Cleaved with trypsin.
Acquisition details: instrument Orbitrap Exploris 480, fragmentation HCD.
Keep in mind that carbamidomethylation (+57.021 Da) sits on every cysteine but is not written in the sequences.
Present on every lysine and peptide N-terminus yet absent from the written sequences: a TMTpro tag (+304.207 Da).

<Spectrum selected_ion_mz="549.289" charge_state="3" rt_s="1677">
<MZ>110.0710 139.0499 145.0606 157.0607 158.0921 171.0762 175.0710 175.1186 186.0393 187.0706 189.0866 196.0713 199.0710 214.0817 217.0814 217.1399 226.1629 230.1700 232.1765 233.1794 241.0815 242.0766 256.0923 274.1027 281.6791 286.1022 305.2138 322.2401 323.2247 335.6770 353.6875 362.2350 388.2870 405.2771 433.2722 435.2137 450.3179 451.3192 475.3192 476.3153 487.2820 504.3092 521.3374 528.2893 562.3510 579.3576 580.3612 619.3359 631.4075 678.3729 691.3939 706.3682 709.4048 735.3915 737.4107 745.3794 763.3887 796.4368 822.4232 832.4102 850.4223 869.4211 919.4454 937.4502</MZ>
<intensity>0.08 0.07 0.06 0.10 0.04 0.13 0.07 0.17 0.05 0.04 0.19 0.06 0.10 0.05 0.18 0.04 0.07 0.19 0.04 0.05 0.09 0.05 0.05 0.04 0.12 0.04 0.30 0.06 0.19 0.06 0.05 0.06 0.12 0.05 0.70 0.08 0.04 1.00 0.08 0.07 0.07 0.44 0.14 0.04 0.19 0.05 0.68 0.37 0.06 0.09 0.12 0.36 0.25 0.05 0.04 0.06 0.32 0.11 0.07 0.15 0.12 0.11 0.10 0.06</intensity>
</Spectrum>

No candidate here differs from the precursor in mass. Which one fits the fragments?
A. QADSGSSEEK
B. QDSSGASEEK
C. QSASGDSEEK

The answer is A, QADSGSSEEK. How many b and y ions match? 12 for A, 8 for B and 10 for C.

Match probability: 99%
Ion assignments: y_1 = 451.3192, b_1 = 433.2722, y_2 = 580.3612, b_2 = 504.3092, b_3 = 619.3359, b_4 = 706.3682, b_5 = 763.3887, whole tag = 305.2138, y_3 = 709.4048, internal SE-CO = 189.0866, y_2-H2O = 562.3510, internal SE = 217.0814, b_6-H2O = 832.4102, y_2-H2O^2+ = 281.6791, b_6 = 850.4223, y_3-H2O = 691.3939, y_4 = 796.4368, b_7-H2O = 919.4454, internal SS-H2O = 157.0607, internal SE-H2O = 199.0710, a_4 = 678.3729, a_2 = 476.3153, internal SS = 175.0710, a_6 = 822.4232, y_1^2+ = 226.1629, b_2-NH3 = 487.2820, b_5-H2O = 745.3794, b_7 = 937.4502, internal SG = 145.0606, a_1 = 405.2771, internal ADS-H2O = 256.0923, a_5 = 735.3915, internal ADS = 274.1027, internal AD = 187.0706